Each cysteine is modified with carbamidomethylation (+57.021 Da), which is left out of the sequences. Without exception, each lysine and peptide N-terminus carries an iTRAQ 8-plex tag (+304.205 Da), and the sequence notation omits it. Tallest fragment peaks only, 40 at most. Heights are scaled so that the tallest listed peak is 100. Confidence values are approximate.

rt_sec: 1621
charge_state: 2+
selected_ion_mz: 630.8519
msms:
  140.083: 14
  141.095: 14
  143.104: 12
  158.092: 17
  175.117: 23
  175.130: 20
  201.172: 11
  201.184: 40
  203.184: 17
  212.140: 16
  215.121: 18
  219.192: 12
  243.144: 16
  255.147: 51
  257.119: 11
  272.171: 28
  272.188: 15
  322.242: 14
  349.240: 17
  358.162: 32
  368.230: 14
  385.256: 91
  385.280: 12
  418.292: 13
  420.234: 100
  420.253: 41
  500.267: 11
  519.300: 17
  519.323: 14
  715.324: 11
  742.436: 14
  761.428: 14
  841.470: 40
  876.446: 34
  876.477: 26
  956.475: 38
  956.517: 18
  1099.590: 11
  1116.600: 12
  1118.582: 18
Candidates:
#1 DVLEDIPR [0.99]
Modified residues: only the fixed ones
Share of listed intensity explained: 46%
Cleavages seen: 6 of 7
Source protein: Microtubule-associated protein 2 (Map2, P15146)
Residues: 296-303
Organism: Rattus norvegicus
What each peak is: y1-NH3 (158.092); y1 (175.117); y2-NH3 (255.147); y2 (272.171); y3-NH3 (368.230); y3 (385.256); b1 (420.234); y4 (500.267); b2 (519.300); b4 (761.428); y7 (841.470); b5 (876.446)

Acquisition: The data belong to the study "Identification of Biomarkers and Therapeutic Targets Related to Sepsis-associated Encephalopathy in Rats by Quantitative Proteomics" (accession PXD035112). The sample analysed here came from Rattus norvegicus. Experimental condition: strain: Sprague-Dawley; material: whole brain tissue; time: 24 h after surgery; mixed groups: cecal ligation and puncture sepsis and sham surgery. The digesting enzyme was trypsin. MS used: TripleTOF 5600.